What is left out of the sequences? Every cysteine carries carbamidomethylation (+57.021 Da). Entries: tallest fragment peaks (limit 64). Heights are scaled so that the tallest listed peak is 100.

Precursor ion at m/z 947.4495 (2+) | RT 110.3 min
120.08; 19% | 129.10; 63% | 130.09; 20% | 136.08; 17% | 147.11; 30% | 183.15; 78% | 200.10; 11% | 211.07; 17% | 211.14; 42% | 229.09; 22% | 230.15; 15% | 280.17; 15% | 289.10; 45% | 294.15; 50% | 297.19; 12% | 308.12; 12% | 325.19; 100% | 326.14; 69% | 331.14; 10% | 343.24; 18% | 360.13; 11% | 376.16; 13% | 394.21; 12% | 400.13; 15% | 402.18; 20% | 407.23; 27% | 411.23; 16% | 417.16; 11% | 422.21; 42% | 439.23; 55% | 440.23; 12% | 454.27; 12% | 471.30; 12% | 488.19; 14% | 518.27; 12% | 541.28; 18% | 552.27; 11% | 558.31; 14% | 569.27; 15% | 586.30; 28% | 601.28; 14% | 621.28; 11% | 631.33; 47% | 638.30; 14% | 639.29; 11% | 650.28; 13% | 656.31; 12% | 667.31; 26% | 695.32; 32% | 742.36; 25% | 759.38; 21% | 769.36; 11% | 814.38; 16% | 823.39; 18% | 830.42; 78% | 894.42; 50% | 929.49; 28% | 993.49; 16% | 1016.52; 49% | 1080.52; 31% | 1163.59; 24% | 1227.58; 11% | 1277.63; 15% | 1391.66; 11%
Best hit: [Formyl]-EAPLNNFSVAQCQLM[Oxidation]K [85%]
Elemental formula: C80H128N22O27S2 | Theoretical neutral mass: 1892.8761 Da | Precursor mass error: +4.4 ppm | Share of listed intensity explained: 67% | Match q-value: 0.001 | Species: Homo sapiens | Neutral mass: 1892.884 Da
Ions assigned: y1 147.11, y2 294.15, y3 407.23, y5 695.32, y6 823.39, y7 894.42, y8 993.49, y9 1080.52, y10 1227.58, b3 326.14, b6 667.31, b7 814.38, y1-H2O 129.10, y1-NH3 130.09, y2-CH4SO 230.15, y3-CH4SO 343.24, y4-CH4SO 471.30, y4-NH3 518.27, y5-CH4SO 631.33, y6-CH4SO 759.38, y7-CH4SO 830.42, y8-CH4SO 929.49, y9-CH4SO 1016.52, y10-CH4SO 1163.59, y11-CH4SO 1277.63, b2-H2O 211.07, b3-H2O 308.12, b6-NH3 650.28, internal-PLN 325.19, internal-AQC 360.13, internal-NNF 376.16, internal-CQL 402.18, internal-QCQ 417.16, internal-PLNN 439.23, internal-AQCQ 488.19, internal-PLNNF 586.30, immonium F 120.08

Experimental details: The biological material was derived from Homo sapiens. The sample: strain: HEK293T; material: cells; genotype: HA-AKT1 overexpression; time: 48 h post transfection; extract: HA immunoprecipitation, AKT1 gel band. The proteins underwent trypsin digestion. These are HCD spectra acquired on Orbitrap Fusion Lumos.